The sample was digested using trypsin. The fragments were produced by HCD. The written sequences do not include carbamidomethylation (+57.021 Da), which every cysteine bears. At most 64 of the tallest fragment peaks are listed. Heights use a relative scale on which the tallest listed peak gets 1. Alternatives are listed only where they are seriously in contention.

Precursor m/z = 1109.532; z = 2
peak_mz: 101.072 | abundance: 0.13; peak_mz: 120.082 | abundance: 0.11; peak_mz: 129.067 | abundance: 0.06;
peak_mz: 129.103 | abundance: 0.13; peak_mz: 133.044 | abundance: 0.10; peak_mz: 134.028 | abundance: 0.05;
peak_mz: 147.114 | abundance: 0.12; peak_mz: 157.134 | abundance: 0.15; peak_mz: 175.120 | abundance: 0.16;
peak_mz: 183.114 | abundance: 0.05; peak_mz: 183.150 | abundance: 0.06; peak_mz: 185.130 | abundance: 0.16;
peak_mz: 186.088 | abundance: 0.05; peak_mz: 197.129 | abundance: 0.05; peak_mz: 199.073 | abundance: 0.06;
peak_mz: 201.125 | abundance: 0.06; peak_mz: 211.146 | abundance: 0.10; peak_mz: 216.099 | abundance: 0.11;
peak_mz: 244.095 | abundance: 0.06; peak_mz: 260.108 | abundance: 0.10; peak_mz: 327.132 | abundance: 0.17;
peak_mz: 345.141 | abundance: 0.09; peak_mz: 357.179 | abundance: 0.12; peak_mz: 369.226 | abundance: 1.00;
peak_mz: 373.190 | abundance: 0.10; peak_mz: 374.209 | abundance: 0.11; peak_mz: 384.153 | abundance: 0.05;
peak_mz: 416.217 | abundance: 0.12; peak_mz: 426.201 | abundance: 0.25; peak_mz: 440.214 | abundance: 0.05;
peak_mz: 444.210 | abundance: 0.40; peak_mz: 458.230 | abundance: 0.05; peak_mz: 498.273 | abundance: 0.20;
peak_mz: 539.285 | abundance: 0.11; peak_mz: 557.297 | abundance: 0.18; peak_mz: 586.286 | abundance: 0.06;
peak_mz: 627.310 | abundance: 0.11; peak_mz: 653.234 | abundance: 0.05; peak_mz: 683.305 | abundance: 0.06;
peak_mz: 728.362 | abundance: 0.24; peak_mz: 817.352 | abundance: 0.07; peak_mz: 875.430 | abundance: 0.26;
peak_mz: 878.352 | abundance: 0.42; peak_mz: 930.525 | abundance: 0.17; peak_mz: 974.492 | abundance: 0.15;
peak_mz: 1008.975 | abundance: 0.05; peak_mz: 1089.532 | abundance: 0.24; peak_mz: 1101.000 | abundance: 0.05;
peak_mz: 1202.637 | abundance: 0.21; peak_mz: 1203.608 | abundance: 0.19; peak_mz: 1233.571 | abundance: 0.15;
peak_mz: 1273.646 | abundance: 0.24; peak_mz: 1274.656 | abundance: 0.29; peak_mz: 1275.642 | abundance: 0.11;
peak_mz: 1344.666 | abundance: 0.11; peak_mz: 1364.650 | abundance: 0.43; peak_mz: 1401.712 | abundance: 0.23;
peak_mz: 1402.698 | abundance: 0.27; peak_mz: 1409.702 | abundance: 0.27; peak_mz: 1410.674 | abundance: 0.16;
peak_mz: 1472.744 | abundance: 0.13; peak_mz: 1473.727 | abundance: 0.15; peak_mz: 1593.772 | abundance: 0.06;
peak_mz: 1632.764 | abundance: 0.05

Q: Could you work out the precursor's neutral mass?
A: The neutral mass is 2217.049 Da, from (m/z − 1.00728) × 2.

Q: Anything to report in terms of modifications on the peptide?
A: Yes, the peptide is modified: deamidation on Q3.

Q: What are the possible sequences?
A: ALQ(+0.98)SGQCAGAALDVFTEEPPR, 0.95

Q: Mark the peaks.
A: imm(Q) at 101.072; imm(F) at 120.082; imm(C(cam)) at 133.044; a2 at 157.134; y1 at 175.120; b2 at 185.130; y3 at 369.226; b5-H2O at 440.214; b5 at 458.230; y4 at 498.273; b6 at 586.286; y5 at 627.310; y6 at 728.362; b8 at 817.352; y7 at 875.430; y8 at 974.492; y9 at 1089.532; precursor-NH3++ at 1101.000; y11 at 1273.646; y11 isotope at 1274.656; y12 at 1344.666; y13 at 1401.712; y14 at 1472.744; y15 at 1632.764

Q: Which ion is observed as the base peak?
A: That's y3 at m/z 369.226, in other words the last 3 residues (PPR), charge 1+.

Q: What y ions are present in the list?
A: y1, y3, y4, y5, y6, y7, y8, y9, y11, y12, y13, y14 and y15.